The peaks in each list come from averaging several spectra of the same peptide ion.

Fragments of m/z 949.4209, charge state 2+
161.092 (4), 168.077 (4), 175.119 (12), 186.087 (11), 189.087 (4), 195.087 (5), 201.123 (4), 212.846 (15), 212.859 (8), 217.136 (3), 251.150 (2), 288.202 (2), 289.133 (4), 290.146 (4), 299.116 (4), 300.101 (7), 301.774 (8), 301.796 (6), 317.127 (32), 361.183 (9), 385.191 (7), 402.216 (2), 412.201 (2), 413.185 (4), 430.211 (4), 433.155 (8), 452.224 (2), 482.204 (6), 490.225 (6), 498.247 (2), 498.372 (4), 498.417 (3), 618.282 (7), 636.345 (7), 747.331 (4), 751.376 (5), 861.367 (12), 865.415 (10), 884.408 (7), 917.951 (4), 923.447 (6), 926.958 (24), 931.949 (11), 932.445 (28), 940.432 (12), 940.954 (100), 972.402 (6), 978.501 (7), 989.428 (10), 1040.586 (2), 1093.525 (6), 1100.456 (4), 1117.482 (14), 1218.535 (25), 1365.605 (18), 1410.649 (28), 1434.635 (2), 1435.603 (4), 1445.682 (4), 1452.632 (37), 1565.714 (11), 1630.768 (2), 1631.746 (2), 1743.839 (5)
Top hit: QGM(ox)ISFTQQNEQEADR (confident)
Calculated monoisotopic mass: 1896.8272 Da
Intensity explained: 32%
Species: Escherichia coli
Residues the ladder does not order: Q1-G2
Peak identities:
y12	1452.632
y10	1218.535
y11	1365.605
y9	1117.482
y1	175.119
y7	861.367
b2	186.087
y13	1565.714
y8	989.428
y3	361.183
y5	618.282
y4	490.225
y8-NH3	972.402
y9-NH3	1100.456
y6	747.331
y12-NH3	1435.603
y2	290.146
b2-H2O	168.077
y12-H2O	1434.635

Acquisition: Species sampled: Escherichia coli. The fragments were produced by HCD.